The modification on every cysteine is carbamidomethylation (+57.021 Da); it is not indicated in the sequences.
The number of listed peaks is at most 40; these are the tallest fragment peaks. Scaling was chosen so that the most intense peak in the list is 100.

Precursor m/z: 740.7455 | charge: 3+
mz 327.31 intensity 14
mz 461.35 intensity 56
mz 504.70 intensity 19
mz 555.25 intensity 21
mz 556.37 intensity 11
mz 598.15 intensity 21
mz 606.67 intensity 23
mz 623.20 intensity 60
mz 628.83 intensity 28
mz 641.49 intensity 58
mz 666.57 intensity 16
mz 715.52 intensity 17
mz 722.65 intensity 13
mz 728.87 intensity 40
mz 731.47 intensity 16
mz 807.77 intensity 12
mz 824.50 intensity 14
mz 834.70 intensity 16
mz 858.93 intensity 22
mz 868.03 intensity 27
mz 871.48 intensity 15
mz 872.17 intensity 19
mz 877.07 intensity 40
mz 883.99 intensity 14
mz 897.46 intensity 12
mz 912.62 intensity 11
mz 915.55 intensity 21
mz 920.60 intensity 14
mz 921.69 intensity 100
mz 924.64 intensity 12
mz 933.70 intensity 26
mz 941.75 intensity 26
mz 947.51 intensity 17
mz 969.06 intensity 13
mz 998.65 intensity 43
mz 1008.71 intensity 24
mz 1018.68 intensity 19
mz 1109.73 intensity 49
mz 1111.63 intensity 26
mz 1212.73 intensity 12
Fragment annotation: 666.57 y6+; 824.50 y8+ +SA; 921.69 y9+ +P; 461.35 y9++; 1008.71 y10+ +S; 1109.73 y11+ +T; 877.07 y17++; 933.70 y18++ +I; 1018.68 y20++ +GL; 941.75 b9+; 998.65 b10+ +G; 1111.63 b11+ +I; 1212.73 b12+ +T; 834.70 b17++; 883.99 b18++ +V; 912.62 b19++ +G; 969.06 b20++ +L; 868.03 y17-H2O++; 598.15 b12-H2O++; 641.49 b13-H2O++; 327.31 a4+; 924.64 y18-H2O++ or b9-NH3+
Peptide candidates: {"ALGLITEENGITSPSAIVGLEK(+8.01)": 0.90}
Monoisotopic mass: 2219.2140 Da
Error: +0.3 ppm
Protein: Pyruvate kinase (pyk, Q99TG5)
Position in protein: 526-547
Taxon: Staphylococcus aureus
Neutral mass: 2219.215 Da
Residues whose order the peaks leave open: A1-L2, G3-L4, T6-N9, S15-A16, E21-K22

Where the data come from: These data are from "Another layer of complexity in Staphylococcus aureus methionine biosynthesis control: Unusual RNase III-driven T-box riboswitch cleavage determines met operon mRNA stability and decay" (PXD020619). The sample was prepared from Staphylococcus aureus subsp. aureus str. Newman. Proteolytic enzyme: trypsin. Fragmentation: CID. Fragment tolerance: 0.5 m/z.